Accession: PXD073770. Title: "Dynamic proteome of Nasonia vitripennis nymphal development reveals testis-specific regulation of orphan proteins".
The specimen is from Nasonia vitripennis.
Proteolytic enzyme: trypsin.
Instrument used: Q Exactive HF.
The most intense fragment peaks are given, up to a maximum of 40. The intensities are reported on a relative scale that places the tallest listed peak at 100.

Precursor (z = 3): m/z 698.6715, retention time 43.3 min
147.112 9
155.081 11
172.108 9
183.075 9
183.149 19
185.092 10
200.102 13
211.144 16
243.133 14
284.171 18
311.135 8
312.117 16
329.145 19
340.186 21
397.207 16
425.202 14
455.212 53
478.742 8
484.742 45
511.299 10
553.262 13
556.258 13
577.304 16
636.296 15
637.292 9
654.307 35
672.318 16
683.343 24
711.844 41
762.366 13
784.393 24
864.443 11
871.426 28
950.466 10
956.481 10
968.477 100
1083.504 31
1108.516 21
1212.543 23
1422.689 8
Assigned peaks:
147.11 → y1
284.17 → y2
511.30 → y4
683.34 → y6
784.39 → y7
871.43 → y8
968.48 → y9
484.74 → y9^2
1083.50 → y10
1212.54 → y11
1422.69 → y13
711.84 → y13^2
762.37 → y14^2
200.10 → b2
329.15 → b3
672.32 → b6
950.47 → y9-H2O
183.08 → b2-NH3
311.14 → b3-H2O
312.12 → b3-NH3
425.20 → b4-NH3
553.26 → b5-H2O
654.31 → b6-H2O
864.44 → b8-H2O
1108.52 → b10-H2O
172.11 → a2
183.15 → int(PL-CO)
185.09 → int(PS)
211.14 → int(PL)
243.13 → int(EI)
340.19 → int(PLE)
455.21 → int(PLED)
Top candidate: QAEIETPLEDPSTGDQVHK
Match confidence: 99%
Modifications: none
Chemical formula: C88H140N24O35
Matched intensity: 88%
Bond coverage: 13 of 18
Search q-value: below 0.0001
Species: Nasonia vitripennis
Observed mass: 2092.993 Da
Residues whose order the peaks leave open: Q1-A2, I4-E5, P7-L8, G14-D15, Q16-V17